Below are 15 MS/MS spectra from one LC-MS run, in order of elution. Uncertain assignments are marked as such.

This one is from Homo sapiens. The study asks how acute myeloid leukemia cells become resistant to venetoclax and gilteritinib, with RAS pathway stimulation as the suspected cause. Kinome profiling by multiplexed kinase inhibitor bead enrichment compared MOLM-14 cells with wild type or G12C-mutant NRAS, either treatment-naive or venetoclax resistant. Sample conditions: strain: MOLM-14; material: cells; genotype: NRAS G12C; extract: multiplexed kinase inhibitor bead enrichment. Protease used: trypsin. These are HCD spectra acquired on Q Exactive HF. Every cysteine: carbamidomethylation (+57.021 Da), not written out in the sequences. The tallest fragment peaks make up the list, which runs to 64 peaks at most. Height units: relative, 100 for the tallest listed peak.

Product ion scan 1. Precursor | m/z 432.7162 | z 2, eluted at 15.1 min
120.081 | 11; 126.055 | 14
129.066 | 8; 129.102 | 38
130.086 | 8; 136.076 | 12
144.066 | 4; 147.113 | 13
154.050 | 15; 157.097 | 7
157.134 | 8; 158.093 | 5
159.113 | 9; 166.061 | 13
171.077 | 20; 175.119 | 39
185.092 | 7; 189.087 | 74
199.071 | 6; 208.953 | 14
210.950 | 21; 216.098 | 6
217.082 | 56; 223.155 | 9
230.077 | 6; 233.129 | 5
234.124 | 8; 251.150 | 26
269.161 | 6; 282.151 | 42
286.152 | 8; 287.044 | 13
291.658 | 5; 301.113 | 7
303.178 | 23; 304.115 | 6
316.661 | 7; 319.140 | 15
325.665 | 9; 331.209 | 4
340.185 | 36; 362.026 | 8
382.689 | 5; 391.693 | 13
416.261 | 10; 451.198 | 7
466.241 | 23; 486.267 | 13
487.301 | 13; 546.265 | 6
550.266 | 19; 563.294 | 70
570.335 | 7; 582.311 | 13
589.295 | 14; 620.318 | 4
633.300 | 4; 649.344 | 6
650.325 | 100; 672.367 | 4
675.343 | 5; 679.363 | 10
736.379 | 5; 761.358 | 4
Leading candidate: AGSVVM(ox)ER
Conf.: 0.75
Peak annotations: [(175.12, "y1"), (550.27, "y4"), (486.27, "y4-CH4SO"), (129.07, "b2"), (286.15, "y2-H2O"), (316.66, "y5-NH3 2+"), (451.20, "y3"), (216.10, "b3"), (158.09, "y1-NH3"), (672.37, "y6-CH4SO")]

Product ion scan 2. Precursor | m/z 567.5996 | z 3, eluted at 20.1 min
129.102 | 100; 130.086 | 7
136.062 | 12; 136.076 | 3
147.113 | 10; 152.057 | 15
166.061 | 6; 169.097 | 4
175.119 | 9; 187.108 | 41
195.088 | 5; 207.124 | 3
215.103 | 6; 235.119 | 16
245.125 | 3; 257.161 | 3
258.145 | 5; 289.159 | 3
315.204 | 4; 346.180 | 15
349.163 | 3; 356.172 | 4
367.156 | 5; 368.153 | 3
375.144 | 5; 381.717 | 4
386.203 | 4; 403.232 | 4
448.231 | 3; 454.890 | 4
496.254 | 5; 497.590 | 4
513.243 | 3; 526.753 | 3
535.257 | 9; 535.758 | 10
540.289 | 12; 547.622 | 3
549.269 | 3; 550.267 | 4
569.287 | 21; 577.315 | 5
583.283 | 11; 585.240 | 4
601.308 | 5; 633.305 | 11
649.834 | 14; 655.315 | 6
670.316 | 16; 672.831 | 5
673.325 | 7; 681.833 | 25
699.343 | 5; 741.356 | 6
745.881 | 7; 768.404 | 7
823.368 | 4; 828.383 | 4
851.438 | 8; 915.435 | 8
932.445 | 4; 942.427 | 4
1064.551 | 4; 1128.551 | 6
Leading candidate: RPPSSSSSSSASSYTGR
Conf.: 0.90
Mods: none
Mass error: +0.5 ppm
Organism: Homo sapiens
Peak annotations: [(670.32, "y6"), (583.28, "y5"), (175.12, "y1"), (741.36, "y7"), (699.34, "b7"), (496.25, "y4"), (828.38, "y8"), (942.43, "b10-H2O"), (136.08, "imm(Y)")]

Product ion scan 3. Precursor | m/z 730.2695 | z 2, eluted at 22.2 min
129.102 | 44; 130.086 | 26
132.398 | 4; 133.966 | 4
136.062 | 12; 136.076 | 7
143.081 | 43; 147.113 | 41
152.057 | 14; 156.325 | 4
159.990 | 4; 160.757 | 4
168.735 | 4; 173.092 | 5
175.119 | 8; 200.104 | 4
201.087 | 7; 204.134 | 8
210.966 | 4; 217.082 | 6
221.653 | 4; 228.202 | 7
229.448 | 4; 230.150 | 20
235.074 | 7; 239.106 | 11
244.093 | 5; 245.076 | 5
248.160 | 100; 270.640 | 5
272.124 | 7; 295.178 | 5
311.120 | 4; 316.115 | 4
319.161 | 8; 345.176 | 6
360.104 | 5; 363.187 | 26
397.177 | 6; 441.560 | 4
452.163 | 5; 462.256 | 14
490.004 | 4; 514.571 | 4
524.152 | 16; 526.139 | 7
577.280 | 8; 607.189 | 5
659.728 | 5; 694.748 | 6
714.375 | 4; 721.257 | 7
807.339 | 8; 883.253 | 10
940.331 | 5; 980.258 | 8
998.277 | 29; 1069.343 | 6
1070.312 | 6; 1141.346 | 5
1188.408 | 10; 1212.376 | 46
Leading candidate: AAEDDEDDDVDTK with a sodium ion in place of a proton (+21.982 Da) (unlocalised)
Conf.: 0.90
Organism: Homo sapiens
Peak annotations: [(248.16, "y2"), (1212.38, "b11"), (129.10, "y1-H2O"), (143.08, "b2"), (147.11, "y1"), (998.28, "b9"), (130.09, "y1-NH3"), (363.19, "y3"), (230.15, "y2-H2O"), (462.26, "y4"), (1188.41, "y10"), (883.25, "b8"), (807.34, "y7"), (577.28, "y5"), (721.26, "parent-H2O 2+"), (272.12, "b3"), (201.09, "int. AE"), (217.08, "int. DT"), (345.18, "y3-H2O"), (694.75, "y12 2+"), (173.09, "int. AE-CO"), (360.10, "int. DED"), (245.08, "int. DE")]

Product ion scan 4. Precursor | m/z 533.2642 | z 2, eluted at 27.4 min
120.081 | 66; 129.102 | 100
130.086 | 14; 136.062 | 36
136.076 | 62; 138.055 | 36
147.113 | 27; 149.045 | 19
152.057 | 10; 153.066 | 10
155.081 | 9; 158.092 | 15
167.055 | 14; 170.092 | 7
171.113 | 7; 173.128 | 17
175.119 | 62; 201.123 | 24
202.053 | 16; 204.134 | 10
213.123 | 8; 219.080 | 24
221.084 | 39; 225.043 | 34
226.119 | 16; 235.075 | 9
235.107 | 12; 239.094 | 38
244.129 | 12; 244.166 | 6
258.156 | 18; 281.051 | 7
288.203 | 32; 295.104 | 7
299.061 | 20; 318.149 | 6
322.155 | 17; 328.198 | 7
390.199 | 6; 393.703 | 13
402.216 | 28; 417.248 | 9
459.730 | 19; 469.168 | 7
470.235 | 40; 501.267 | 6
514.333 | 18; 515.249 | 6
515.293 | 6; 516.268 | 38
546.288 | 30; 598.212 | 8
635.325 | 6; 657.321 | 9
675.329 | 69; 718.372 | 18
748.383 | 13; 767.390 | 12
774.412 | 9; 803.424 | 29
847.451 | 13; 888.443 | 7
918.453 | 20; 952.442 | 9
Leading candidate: FDKEEEIR
Conf.: 0.90
Mods: none
Mass error: +0.0 ppm
Peak annotations: [(675.33, "y5"), (120.08, "imm(F)"), (175.12, "y1"), (288.20, "y2"), (546.29, "y4"), (803.42, "y6"), (402.22, "y6 2+"), (918.45, "y7"), (459.73, "y7 2+"), (158.09, "y1-NH3"), (393.70, "y6-NH3 2+"), (235.11, "a2"), (657.32, "y5-H2O"), (417.25, "y3")]

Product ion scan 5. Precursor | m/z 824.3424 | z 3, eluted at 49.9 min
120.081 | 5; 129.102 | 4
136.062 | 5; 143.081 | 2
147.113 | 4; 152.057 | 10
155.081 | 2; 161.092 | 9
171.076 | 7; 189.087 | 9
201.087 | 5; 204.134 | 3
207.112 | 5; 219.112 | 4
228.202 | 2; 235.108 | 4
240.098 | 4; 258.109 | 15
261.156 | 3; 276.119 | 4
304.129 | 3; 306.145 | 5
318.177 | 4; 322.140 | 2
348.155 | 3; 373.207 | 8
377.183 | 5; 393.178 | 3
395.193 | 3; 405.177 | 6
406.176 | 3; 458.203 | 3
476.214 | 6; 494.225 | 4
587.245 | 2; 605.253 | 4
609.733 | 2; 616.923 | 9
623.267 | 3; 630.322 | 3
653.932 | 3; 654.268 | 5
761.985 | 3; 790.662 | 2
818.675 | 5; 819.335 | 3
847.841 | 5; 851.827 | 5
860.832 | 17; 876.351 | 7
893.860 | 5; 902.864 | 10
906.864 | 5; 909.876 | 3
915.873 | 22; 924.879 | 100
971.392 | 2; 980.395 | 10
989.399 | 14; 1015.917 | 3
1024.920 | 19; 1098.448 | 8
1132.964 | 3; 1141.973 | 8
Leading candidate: not identified

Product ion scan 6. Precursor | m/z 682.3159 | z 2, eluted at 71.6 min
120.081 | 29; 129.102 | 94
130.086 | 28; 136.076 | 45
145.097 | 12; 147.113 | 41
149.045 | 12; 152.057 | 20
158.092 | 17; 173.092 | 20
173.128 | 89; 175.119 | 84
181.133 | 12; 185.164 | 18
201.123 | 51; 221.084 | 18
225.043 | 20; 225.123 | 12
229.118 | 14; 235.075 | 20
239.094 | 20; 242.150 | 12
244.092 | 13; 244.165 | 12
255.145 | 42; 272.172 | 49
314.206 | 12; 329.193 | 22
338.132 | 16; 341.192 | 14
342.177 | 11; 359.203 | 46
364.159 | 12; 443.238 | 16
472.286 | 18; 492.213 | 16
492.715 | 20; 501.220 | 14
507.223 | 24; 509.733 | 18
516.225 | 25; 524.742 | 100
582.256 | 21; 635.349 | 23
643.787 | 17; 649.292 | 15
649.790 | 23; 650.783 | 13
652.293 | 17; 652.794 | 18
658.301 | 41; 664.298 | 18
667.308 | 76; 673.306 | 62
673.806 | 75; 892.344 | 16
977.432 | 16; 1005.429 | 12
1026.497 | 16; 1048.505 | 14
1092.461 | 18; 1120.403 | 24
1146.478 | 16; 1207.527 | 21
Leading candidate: SLDNGGYYISPR plus a sodium ion in place of a proton (+21.982 Da), site not determined
Conf.: 0.90
Organism: Homo sapiens
Peak annotations: [(173.13, "a2"), (175.12, "y1"), (673.81, "parent-NH3 2+"), (673.31, "parent-H2O 2+"), (201.12, "b2"), (272.17, "y2"), (359.20, "y3"), (136.08, "imm(Y)"), (255.15, "y2-NH3"), (635.35, "y5"), (582.26, "y10 2+"), (472.29, "y4"), (1092.46, "b10"), (158.09, "y1-NH3"), (338.13, "b3"), (1026.50, "y9"), (977.43, "a9"), (892.34, "b8"), (1146.48, "y10-NH3"), (341.19, "y3-H2O"), (1005.43, "b9"), (342.18, "y3-NH3")]

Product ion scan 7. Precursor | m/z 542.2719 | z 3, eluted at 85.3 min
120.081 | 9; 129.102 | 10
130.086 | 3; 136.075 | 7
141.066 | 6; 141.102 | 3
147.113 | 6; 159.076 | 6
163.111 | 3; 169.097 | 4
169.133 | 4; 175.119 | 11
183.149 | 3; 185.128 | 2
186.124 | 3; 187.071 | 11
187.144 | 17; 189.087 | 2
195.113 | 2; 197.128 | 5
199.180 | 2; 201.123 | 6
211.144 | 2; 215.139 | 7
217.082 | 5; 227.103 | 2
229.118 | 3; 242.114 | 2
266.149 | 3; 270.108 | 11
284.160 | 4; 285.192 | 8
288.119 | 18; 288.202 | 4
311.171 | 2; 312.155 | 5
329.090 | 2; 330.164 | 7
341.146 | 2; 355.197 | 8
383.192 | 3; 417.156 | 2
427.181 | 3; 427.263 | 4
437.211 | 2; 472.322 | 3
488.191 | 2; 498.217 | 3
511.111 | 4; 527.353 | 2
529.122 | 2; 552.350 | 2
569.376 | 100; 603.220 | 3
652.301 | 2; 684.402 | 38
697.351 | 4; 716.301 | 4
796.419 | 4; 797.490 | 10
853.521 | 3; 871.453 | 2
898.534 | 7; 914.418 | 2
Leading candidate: DLKPENVLLDAHM(ox)N
Conf.: 0.85
Mods: oxidation on M13
Mass error: +0.7 ppm
Peak annotations: [(201.12, "a2"), (697.35, "b6"), (796.42, "b7"), (716.30, "y6"), (603.22, "y5"), (229.12, "b2"), (417.16, "y3"), (652.30, "y6-CH4SO"), (488.19, "y4")]

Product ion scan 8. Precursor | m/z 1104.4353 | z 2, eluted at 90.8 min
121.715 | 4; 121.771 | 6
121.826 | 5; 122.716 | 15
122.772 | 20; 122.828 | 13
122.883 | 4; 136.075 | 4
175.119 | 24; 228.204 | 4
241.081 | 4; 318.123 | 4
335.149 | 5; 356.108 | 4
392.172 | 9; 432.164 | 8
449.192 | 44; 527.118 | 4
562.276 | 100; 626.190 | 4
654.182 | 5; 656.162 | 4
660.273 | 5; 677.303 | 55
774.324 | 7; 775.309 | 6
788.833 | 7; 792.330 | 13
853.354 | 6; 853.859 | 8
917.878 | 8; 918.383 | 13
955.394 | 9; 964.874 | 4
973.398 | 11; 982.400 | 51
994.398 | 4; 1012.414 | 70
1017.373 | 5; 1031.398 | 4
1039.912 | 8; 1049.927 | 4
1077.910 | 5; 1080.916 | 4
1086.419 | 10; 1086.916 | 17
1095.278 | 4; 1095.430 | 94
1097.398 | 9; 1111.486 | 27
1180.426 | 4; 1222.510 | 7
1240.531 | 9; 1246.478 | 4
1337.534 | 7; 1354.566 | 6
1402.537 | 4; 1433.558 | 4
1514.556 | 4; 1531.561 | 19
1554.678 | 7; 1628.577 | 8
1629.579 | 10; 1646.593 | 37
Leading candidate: EDEEESLNEVGYDDIGGCR with a sodium ion in place of a proton (+21.982 Da); the site is not settled
Conf.: 0.90
Organism: Homo sapiens
Peak annotations: [(562.28, "y5"), (1095.43, "parent-H2O 2+"), (1012.41, "y9"), (677.30, "y6"), (982.40, "y17 2+"), (449.19, "y4"), (1646.59, "b14"), (1111.49, "y10"), (175.12, "y1"), (1531.56, "b13"), (792.33, "y7"), (918.38, "y16 2+ M+1"), (973.40, "y17-H2O 2+"), (1629.58, "b14-NH3"), (955.39, "y8"), (392.17, "y3"), (1240.53, "y11"), (917.88, "y16 2+"), (1628.58, "b14-H2O"), (1039.91, "y18 2+"), (432.16, "y4-NH3"), (1337.53, "y12-NH3"), (774.32, "y7-H2O"), (1554.68, "y14"), (1222.51, "y11-H2O"), (1354.57, "y12"), (775.31, "y7-NH3"), (654.18, "b5"), (335.15, "y2"), (660.27, "y6-NH3"), (356.11, "b3-H2O"), (994.40, "y9-H2O"), (1031.40, "y18-NH3 2+"), (318.12, "y2-NH3"), (136.08, "imm(Y)"), (626.19, "a5")]

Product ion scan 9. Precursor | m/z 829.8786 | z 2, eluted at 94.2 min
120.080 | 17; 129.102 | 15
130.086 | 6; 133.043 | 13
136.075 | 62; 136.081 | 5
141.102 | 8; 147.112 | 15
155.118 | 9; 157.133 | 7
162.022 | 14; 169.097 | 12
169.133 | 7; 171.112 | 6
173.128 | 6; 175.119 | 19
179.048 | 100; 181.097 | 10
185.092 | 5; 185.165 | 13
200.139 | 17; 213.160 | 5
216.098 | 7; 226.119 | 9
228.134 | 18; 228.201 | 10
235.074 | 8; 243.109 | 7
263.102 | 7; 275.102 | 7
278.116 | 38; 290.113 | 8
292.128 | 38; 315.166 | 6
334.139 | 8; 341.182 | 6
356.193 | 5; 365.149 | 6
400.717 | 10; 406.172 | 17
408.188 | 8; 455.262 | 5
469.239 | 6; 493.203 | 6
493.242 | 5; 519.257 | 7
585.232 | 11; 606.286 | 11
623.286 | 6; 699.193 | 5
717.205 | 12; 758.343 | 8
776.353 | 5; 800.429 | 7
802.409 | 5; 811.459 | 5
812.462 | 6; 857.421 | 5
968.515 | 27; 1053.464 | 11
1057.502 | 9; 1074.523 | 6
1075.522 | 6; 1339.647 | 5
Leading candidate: YQNLSPVGSGAYGSVC
Conf.: 0.99
Mods: only the fixed ones
Mass error: +1.2 ppm
Organism: Homo sapiens
Peak annotations: [(179.05, "y1"), (136.08, "imm(Y)"), (278.12, "y2"), (292.13, "b2"), (228.13, "int. NL"), (200.14, "int. NL-CO"), (406.17, "b3"), (133.04, "imm(C(cam))"), (606.29, "b5"), (585.23, "y5"), (1053.46, "y11"), (1057.50, "b11-NH3"), (275.10, "b2-NH3"), (519.26, "b4"), (243.11, "int. QN"), (216.10, "int. SGA"), (469.24, "int. PVGSGA"), (341.18, "int. SPVG"), (315.17, "int. NLS"), (1075.52, "b11 M+1"), (365.15, "y3"), (1074.52, "b11"), (356.19, "int. QNL"), (802.41, "b7"), (185.09, "int. SP")]

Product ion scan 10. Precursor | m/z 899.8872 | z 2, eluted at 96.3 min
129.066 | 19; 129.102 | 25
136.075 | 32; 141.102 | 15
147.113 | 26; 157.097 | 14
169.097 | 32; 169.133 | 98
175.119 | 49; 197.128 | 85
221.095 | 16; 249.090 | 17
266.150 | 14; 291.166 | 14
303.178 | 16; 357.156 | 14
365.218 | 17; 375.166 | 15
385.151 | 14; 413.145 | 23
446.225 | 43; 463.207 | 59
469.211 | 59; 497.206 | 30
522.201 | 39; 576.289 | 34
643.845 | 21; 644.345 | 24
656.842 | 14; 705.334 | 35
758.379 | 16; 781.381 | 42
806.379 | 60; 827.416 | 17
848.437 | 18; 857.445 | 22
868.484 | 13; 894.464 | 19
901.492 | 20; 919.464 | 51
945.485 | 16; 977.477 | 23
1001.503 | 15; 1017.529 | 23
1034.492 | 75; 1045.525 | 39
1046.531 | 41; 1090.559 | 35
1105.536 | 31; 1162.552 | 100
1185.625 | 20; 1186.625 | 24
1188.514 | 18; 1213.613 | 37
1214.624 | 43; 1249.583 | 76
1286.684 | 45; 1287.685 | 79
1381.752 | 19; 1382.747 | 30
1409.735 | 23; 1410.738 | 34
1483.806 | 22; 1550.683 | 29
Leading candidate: M(ox)TN(-nh3)GFSGADLTEICQR
Conf.: 0.70
Peak annotations: [(1162.55, "y10"), (1249.58, "y11"), (1034.49, "y8"), (806.38, "y6"), (463.21, "y3"), (919.46, "y7"), (175.12, "y1"), (705.33, "y5"), (576.29, "y4"), (1105.54, "y9"), (1550.68, "y14"), (249.09, "b2"), (221.10, "a2"), (303.18, "y2")]

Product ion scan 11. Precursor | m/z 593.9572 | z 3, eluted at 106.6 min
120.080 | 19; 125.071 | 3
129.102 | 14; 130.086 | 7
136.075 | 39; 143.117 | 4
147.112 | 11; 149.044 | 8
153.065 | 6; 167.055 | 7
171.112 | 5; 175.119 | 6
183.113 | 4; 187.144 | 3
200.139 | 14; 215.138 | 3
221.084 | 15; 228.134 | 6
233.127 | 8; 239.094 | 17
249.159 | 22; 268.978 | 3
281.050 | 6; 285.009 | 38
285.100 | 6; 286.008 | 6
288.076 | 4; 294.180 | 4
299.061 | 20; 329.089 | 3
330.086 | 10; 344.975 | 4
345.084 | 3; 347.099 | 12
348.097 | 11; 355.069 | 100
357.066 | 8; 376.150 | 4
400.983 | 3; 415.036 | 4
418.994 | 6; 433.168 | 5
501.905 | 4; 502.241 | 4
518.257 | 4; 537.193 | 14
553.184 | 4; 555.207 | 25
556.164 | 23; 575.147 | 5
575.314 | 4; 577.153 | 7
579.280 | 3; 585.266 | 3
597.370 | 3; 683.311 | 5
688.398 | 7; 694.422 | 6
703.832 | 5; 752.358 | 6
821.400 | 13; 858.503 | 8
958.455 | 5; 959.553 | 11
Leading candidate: LYPYDGIHPDDLSFK
Conf.: 0.85
Mods: none
Mass error: -1.0 ppm
Organism: Homo sapiens
Peak annotations: [(136.08, "imm(Y)"), (249.16, "a2"), (120.08, "imm(F)"), (129.10, "y1-H2O"), (821.40, "y7"), (147.11, "y1"), (130.09, "y1-NH3"), (752.36, "y13 2+"), (958.46, "y8"), (433.17, "int. PYDG"), (683.31, "int. PYDGIH"), (703.83, "y12 2+"), (376.15, "int. PYD"), (294.18, "y2"), (502.24, "y13 3+ M+1"), (501.91, "y13 3+")]

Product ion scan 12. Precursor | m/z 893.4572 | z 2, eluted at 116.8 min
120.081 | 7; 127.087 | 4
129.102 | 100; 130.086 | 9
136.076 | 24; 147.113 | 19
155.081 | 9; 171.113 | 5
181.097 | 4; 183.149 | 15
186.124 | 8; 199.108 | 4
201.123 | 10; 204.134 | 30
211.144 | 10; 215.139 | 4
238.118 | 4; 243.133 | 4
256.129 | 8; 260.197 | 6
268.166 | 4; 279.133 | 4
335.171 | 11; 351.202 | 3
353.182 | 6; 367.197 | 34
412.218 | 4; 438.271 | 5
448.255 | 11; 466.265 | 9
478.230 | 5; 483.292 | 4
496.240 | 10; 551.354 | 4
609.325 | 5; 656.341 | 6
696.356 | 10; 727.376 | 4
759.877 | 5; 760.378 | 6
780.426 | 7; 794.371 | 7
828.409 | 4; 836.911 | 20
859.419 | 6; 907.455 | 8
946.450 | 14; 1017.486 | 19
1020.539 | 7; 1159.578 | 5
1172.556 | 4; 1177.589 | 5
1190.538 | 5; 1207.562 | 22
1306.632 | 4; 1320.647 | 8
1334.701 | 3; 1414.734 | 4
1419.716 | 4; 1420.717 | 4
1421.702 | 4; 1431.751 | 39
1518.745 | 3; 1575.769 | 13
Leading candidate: LPGPTLW(kyn)ASYSLEYGK
Conf.: 0.90
Mods: oxidation to kynurenine on W7
Mass error: +0.8 ppm
Organism: Homo sapiens
Peak annotations: [(129.10, "y1-H2O"), (367.20, "y3"), (204.13, "y2"), (136.08, "imm(Y)"), (1207.56, "y10"), (836.91, "y15 2+"), (147.11, "y1"), (1017.49, "y9"), (183.15, "a2"), (946.45, "y8"), (1575.77, "y14"), (448.26, "b5-H2O"), (496.24, "y4"), (201.12, "int. SL"), (211.14, "b2"), (696.36, "y6"), (466.27, "b5"), (130.09, "y1-NH3"), (155.08, "int. PG"), (186.12, "y2-H2O"), (256.13, "int. GPT"), (1320.65, "y11"), (656.34, "int. PGPTLW(kyn)"), (353.18, "int. PGPT"), (760.38, "y13 2+ M+1"), (859.42, "y7"), (438.27, "a5"), (1159.58, "b11-H2O"), (1190.54, "y10-NH3"), (478.23, "y4-H2O"), (759.88, "y13 2+"), (1177.59, "b11"), (609.33, "y5"), (171.11, "int. PT-CO"), (199.11, "int. PT"), (238.12, "int. GPT-H2O"), (268.17, "b3"), (1421.70, "y12"), (127.09, "int. PG-CO"), (181.10, "int. PT-H2O"), (215.14, "int. TL"), (243.13, "int. LE"), (1420.72, "b13 M+1"), (1419.72, "b13"), (1518.75, "y13")]

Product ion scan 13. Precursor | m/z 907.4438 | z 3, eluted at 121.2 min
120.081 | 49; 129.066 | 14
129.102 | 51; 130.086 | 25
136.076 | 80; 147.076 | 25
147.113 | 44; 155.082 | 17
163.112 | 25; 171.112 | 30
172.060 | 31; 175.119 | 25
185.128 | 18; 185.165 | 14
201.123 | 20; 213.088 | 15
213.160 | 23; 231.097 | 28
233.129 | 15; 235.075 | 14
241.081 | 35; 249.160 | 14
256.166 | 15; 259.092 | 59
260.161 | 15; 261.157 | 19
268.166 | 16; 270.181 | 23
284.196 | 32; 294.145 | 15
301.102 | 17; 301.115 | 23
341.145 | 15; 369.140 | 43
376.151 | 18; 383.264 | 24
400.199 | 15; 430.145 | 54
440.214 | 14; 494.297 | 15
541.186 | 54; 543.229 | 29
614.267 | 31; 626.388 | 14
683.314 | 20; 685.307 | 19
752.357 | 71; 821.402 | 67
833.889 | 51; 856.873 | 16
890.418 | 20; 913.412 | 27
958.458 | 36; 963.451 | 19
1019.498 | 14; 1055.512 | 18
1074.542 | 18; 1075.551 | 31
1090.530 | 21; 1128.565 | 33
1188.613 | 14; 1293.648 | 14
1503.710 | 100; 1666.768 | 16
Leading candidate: EEQGDIVVALYPYDGIHPDDLSFK
Conf.: 0.90
Mods: none
Mass error: +2.9 ppm
Organism: Homo sapiens
Peak annotations: [(1503.71, "y13"), (136.08, "imm(Y)"), (752.36, "y13 2+"), (821.40, "y7"), (259.09, "b2"), (541.19, "b5-H2O"), (833.89, "y14 2+"), (129.10, "y1-H2O"), (120.08, "imm(F)"), (147.11, "y1"), (369.14, "b3-H2O"), (958.46, "y8"), (241.08, "b2-H2O"), (1128.57, "y10"), (284.20, "int. VAL"), (171.11, "int. VA"), (231.10, "a2"), (130.09, "y1-NH3"), (383.26, "int. IVVA"), (270.18, "int. VVA"), (213.16, "int. IV"), (301.12, "int. QGD"), (201.12, "int. LS"), (683.31, "int. PYDGIH"), (185.13, "int. AL"), (376.15, "int. PYD"), (1666.77, "y14"), (494.30, "y4"), (213.09, "int. PD"), (185.17, "int. IV-CO")]

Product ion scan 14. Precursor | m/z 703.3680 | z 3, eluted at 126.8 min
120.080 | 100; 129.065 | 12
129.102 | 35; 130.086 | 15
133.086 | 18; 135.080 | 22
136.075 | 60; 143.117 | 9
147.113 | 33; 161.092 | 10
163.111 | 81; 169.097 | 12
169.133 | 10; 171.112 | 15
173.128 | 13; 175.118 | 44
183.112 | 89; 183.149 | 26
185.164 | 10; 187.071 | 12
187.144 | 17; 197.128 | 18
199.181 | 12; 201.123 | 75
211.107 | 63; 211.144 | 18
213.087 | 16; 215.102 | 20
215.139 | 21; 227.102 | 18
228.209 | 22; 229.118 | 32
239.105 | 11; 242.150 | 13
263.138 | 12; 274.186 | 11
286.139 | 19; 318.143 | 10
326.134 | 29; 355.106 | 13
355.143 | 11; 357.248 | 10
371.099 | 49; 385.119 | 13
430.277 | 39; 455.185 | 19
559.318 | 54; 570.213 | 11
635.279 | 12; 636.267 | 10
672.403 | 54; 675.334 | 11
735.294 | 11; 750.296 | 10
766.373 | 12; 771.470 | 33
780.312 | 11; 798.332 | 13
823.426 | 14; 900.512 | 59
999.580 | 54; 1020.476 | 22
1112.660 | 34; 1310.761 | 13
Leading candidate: (ac)-SVDPENNPTLVEVLEGVVR
Conf.: 0.80
Peak annotations: [(201.12, "a2"), (211.11, "b2-H2O"), (900.51, "y8"), (672.40, "y6"), (999.58, "y9"), (559.32, "y5"), (175.12, "y1"), (430.28, "y4"), (1112.66, "y10"), (771.47, "y7"), (229.12, "b2"), (326.13, "b3-H2O"), (286.14, "int. EGV"), (455.19, "int. PENN"), (1310.76, "y12"), (798.33, "b7"), (780.31, "b7-H2O"), (274.19, "y2")]

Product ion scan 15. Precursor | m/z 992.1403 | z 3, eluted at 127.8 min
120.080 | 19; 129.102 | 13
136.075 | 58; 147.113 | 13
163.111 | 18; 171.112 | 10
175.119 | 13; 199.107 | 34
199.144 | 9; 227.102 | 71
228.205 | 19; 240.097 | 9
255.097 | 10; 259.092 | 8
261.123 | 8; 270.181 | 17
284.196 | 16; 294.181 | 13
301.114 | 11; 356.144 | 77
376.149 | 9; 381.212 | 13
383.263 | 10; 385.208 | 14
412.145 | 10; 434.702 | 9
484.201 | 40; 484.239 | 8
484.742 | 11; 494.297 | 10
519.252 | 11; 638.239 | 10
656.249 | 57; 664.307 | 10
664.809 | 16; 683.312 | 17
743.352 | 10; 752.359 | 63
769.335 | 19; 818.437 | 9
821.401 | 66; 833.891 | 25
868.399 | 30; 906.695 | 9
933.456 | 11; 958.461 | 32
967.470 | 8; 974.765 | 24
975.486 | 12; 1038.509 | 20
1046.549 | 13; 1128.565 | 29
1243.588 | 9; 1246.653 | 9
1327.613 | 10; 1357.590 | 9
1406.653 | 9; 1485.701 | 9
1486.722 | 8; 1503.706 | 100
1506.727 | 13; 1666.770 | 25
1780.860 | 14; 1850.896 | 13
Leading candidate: (ac)-DPEEQGDIVVALYPYDGIHPDDLSFK
Conf.: 0.70
Peak annotations: [(1503.71, "y13"), (356.14, "a3"), (227.10, "a2"), (821.40, "y7"), (752.36, "y13 2+"), (136.08, "imm(Y)"), (656.25, "int. PEEQGD"), (484.20, "int. PEEQ"), (958.46, "y8"), (1128.57, "y10"), (1666.77, "y14"), (833.89, "y14 2+"), (120.08, "imm(F)"), (683.31, "int. PYDGIH"), (270.18, "int. VVA"), (284.20, "int. VAL"), (385.21, "int. GDIV"), (129.10, "y1-H2O"), (1850.90, "y16"), (294.18, "y2"), (381.21, "y3"), (147.11, "y1"), (975.49, "y17 2+"), (301.11, "int. QGD"), (743.35, "y13-H2O 2+"), (171.11, "int. VA"), (255.10, "b2"), (383.26, "int. IVVA"), (494.30, "y4"), (1485.70, "y13-H2O"), (1406.65, "y12"), (1243.59, "y11"), (199.14, "int. VV"), (376.15, "int. PYD"), (261.12, "int. YP"), (259.09, "int. EE")]